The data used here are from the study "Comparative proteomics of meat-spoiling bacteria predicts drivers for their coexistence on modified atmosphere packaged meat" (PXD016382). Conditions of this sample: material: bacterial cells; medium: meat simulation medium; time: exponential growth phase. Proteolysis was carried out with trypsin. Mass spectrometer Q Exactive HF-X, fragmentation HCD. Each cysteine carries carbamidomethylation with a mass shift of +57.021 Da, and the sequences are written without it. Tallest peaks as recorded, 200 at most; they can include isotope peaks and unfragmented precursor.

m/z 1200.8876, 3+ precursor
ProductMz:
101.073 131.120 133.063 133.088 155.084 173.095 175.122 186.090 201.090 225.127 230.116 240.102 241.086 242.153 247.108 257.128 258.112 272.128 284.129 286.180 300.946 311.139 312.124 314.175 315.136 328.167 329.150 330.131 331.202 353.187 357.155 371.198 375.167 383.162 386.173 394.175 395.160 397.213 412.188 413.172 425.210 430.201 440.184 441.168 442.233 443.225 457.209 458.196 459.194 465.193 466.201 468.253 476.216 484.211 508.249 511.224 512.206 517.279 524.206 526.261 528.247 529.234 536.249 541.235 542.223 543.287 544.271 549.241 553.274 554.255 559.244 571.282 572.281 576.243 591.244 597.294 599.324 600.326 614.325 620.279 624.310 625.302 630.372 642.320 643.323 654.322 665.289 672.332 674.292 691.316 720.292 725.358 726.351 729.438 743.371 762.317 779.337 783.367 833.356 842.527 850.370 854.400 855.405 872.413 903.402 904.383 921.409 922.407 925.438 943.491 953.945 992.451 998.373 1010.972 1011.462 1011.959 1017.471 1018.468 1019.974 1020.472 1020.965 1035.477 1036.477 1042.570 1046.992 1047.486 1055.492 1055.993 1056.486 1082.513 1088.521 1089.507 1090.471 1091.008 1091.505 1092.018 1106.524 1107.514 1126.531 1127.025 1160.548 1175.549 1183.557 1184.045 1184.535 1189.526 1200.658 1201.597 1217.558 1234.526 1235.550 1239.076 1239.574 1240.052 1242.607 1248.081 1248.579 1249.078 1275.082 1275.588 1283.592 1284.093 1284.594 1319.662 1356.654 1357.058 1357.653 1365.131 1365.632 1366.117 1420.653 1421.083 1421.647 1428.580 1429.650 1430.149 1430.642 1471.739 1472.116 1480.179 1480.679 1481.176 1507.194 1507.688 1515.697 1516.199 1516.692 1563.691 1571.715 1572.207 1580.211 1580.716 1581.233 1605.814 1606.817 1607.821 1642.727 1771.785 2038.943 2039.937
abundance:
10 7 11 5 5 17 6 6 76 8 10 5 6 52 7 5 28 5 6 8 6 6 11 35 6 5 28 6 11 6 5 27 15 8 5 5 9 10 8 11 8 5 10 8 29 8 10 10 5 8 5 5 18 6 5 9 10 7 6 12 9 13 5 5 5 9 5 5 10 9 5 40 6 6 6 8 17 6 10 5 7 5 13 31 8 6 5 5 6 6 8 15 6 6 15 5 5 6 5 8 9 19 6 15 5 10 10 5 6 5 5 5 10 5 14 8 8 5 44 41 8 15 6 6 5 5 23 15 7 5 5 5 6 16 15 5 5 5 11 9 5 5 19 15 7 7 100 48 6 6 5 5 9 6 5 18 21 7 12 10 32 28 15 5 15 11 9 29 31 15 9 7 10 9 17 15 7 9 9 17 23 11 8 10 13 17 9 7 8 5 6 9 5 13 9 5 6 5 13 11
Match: AEIQEATEYAENAAAPAVETLGHHVYDEDTQGGN 0.99
Explained intensity: 64% | Backbone bonds with an ion: 25 of 33 | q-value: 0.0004
Matched peaks: y1 133.063, y3 247.108, y4 375.167, y5 476.216, y6 591.244, y7 720.292, y9 998.373, y11 1234.526, y13 1428.580, y15 1642.727, y16 1771.785, y19 2038.943, y19++ 1019.974, y20++ 1055.492, y21++ 1091.008, y22++ 1126.531, y23++ 1183.557, y24++ 1248.081, y25++ 1283.592, y26++ 1365.131, y27++ 1429.650, y28++ 1480.179, y29++ 1515.697, y30++ 1580.211, b2 201.090, b3 314.175, b4 442.233, b5 571.282, b6 642.320, b7 743.371, b8 872.413, b9 1035.477, b10 1106.524, b11 1235.550, b13 1420.653, y4-H2O 357.155, y19-H2O++ 1010.972, y19-NH3++ 1011.462, y20-NH3++ 1046.992, y21-NH3++ 1082.513, y24-H2O++ 1239.076, y24-NH3++ 1239.574, y25-NH3++ 1275.082, y29-NH3++ 1507.194, y30-NH3++ 1571.715, b4-NH3 425.210, b5-H2O 553.274, b5-NH3 554.255, b6-H2O 624.310, b6-NH3 625.302, b7-H2O 725.358, b7-NH3 726.351, b8-H2O 854.400, b9-H2O 1017.471, b10-H2O 1088.521, b10-NH3 1089.507, b11-H2O 1217.558, b23-NH3++ 1175.549, a2 173.095, a3 286.180, a5 543.287, a6 614.325, int NA 186.090, int TQ 230.116, int QE-H2O 240.102, int IQ 242.153, int NAA 257.128, int QE 258.112, int QEA-H2O 311.139, int AEN 315.136, int NAAA 328.167, int QEA 329.150, int EIQ-H2O 353.187, int EIQ 371.198, int AENA 386.173, int PAVE 397.213, int QEAT 430.201, Q immonium 101.073, b5 M+1 572.281, b6 M+1 643.323, b8-H2O M+1 855.405, y19-NH3++ M+1 1011.959, b9-H2O M+1 1018.468, y19++ M+1 1020.472, b9 M+1 1036.477, y20-NH3++ M+1 1047.486, y20++ M+1 1055.993, y20++ M+2 1056.486, y21++ M+1 1091.505, y22++ M+1 1127.025, y24++ M+1 1248.579, y24++ M+2 1249.078, y25-NH3++ M+1 1275.588, y25++ M+1 1284.093, y25++ M+2 1284.594, y26++ M+1 1365.632, b13 M+1 1421.647, y27++ M+1 1430.149, y27++ M+2 1430.642, y28++ M+1 1480.679, y28++ M+2 1481.176, y29-NH3++ M+1 1507.688, y29++ M+1 1516.199, y29++ M+2 1516.692, y30-NH3++ M+1 1572.207, y30++ M+1 1580.716, y19 M+1 2039.937